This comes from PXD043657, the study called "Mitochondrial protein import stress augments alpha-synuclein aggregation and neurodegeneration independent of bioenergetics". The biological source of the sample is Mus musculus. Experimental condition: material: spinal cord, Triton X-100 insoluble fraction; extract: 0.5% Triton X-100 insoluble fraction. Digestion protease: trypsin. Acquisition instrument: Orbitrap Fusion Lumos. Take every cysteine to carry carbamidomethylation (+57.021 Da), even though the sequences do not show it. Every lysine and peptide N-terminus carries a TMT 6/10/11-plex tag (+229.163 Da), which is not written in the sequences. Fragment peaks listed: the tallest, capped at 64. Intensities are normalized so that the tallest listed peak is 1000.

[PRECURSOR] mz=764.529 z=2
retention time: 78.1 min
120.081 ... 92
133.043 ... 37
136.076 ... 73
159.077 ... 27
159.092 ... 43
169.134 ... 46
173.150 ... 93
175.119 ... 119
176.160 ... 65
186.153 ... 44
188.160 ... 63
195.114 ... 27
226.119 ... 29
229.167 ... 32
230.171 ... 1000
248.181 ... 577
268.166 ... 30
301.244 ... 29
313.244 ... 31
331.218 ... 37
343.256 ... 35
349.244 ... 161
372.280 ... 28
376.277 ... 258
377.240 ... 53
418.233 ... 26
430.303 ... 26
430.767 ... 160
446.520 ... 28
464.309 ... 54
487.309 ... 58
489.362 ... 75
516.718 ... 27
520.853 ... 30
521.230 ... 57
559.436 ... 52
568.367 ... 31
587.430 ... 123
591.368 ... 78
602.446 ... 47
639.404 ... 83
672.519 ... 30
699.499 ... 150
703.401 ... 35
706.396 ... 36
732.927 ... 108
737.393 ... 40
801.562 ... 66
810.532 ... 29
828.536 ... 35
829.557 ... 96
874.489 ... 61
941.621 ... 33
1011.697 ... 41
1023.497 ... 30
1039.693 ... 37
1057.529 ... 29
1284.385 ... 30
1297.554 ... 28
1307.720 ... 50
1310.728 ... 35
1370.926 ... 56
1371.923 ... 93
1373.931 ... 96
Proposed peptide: KLEPILK
Confidence: 0.99
Source protein: Axin interactor, dorsalization-associated protein (Aida, Q8C4Q6)
Location: 93-99
Species: Mus musculus
Precursor neutral mass: 1527.043 Da
Order not shown by the fragments: none
What each peak is: 376.277 = y1 +K | 489.362 = y2 +L | 602.446 = y3 +I | 699.499 = y4 +P | 828.536 = y5 +E | 941.621 = y6 +L | 587.430 = b1 +K | 829.557 = b3 +LE | 1039.693 = b5 +PI | 810.532 = y5-H2O | 559.436 = a1 | 672.519 = a2 | 801.562 = a3 | 1011.697 = a5 | 230.171 = intact tag